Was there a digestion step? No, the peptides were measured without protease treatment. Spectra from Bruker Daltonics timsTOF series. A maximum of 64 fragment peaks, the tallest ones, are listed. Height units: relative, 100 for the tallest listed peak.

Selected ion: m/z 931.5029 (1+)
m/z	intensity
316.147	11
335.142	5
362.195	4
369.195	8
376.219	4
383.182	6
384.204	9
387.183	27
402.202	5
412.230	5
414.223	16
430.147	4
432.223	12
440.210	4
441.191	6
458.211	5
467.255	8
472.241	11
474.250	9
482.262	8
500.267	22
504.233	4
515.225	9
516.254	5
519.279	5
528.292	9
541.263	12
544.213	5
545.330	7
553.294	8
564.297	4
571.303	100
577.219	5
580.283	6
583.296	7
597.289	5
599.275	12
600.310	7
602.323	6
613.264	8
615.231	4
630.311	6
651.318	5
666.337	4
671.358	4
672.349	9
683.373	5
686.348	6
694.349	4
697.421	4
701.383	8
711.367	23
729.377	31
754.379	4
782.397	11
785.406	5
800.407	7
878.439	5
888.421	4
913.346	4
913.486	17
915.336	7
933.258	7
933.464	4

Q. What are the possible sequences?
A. SEVALQTAL (firm, 99%)

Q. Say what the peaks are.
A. 316.147 = b3, 387.183 = b4, 482.262 = b5-H2O, 500.267 = b5, 528.292 = y5-NH3, 545.330 = y5, 697.421 = y7-H2O, 701.383 = a7, 711.367 = b7-H2O, 729.377 = b7, 782.397 = b8-H2O, 800.407 = b8, 913.486 = precursor-H2O

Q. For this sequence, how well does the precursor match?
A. The theoretical m/z is 931.5095, which gives an error of -7.1 ppm.